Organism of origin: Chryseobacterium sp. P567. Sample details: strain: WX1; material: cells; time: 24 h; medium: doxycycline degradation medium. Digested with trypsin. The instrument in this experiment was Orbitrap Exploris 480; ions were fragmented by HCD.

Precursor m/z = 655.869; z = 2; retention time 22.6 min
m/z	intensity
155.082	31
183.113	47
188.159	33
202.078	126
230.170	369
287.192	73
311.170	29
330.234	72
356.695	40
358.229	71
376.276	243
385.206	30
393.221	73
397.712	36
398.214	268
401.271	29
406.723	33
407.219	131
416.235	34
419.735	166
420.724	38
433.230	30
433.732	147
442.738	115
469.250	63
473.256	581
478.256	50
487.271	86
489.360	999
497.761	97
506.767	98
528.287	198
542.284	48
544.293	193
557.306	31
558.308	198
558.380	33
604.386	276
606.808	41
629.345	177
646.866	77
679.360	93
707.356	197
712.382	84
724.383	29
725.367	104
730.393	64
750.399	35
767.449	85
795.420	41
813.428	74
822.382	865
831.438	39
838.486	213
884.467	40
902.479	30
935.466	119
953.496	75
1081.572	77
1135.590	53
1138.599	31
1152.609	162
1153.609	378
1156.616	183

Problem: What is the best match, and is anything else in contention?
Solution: [TMT6plex]-GADAYN[Deamidated]LK[TMT6plex] (0.99)

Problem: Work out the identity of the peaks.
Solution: y(1) at 376.276, y(2) at 489.360, y(3) at 604.386, y(4) at 767.449, y(5) at 838.486, b(1) at 287.192, b(2) at 358.229, b(3) at 473.256, b(4) at 544.293, b(5) at 707.356, b(6) at 822.382, b(7) at 935.466, a(2) at 330.234, a(5) at 679.360, precursor-H2O(2+) at 646.866, tag ion at 230.170

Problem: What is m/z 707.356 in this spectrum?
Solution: The signal at m/z 707.356 corresponds to b(5), namely the first 5 residues (GADAY), charge 1+.

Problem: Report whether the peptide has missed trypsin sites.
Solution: No site was missed.

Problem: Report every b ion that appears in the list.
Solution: b1, b2, b3, b4, b5, b6 and b7.

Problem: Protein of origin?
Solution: OmpA family protein (EU348_11990, A0A411DNB2, Chryseobacterium indologenes), residues 401 to 408.